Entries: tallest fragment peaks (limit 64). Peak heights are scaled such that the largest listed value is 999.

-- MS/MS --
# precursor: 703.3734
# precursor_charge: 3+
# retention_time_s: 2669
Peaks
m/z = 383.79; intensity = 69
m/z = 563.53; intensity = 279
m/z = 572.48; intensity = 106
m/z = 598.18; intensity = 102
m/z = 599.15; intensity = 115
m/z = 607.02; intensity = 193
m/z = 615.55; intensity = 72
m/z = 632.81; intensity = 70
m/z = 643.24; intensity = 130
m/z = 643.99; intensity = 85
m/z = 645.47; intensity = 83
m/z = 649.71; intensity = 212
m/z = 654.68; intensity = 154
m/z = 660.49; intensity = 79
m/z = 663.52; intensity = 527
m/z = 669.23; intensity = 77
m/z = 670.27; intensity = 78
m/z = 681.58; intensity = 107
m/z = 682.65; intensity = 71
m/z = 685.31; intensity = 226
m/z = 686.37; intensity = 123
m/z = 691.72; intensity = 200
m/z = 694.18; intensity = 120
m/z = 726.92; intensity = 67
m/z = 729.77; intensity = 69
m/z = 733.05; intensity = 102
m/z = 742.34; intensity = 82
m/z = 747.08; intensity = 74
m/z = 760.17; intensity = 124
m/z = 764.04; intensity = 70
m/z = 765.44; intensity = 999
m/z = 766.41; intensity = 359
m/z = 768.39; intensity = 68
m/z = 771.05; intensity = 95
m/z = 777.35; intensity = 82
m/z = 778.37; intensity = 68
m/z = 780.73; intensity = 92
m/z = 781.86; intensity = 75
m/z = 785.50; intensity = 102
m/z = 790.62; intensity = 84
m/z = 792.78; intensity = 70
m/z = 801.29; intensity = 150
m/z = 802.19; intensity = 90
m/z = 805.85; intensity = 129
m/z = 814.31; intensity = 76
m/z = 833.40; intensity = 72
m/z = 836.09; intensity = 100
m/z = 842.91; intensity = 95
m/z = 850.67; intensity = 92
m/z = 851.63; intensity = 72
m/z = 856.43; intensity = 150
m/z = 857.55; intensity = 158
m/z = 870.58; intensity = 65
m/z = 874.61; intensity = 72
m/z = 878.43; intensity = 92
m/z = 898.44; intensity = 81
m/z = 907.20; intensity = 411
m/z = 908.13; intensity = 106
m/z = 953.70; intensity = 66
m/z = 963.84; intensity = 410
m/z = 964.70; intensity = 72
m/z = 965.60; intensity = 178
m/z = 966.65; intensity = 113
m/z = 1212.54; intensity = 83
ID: INLSNQSVSTVSLPFLGM(+15.99)GK
Probability: 90%
PTMs: oxidation on M18
Theoretical neutral mass: 2107.0983 Da
Mass error: +0.0 ppm
Backbone bonds with an ion: 5 of 19
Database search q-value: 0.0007
Protein match: Chaperone protein DnaK (dnaK, Q4AAR4)
Protein positions: 243-262
Protein's organism: Mesomycoplasma hyopneumoniae
Observed mass: 2107.098 Da
Order not shown by the fragments: I1-Q6, S7-V8, S9-V11, P14-K20
Ion assignments: 563.53: b(11)-H2O²⁺; 572.48: b(11)²⁺; 607.02: b(12)-H2O²⁺; 663.52: b(13)-H2O²⁺; 670.27: b(6); 765.44: y(7); 766.41: y(7) isotope; 785.50: b(15)-H2O²⁺; 856.43: b(8); 870.58: b(17)-H2O²⁺; 878.43: y(8); 965.60: y(9); 966.65: y(9) isotope

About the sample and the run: The study's record names Mesomycoplasma hyopneumoniae J and Mesomycoplasma hyopneumoniae 7448. Experimental condition: strain: 7448; treatment: control (no stress). Digestion protease: trypsin. Acquisition: CID on LTQ Orbitrap Elite. Expect fragment mass errors of up to 0.5 m/z.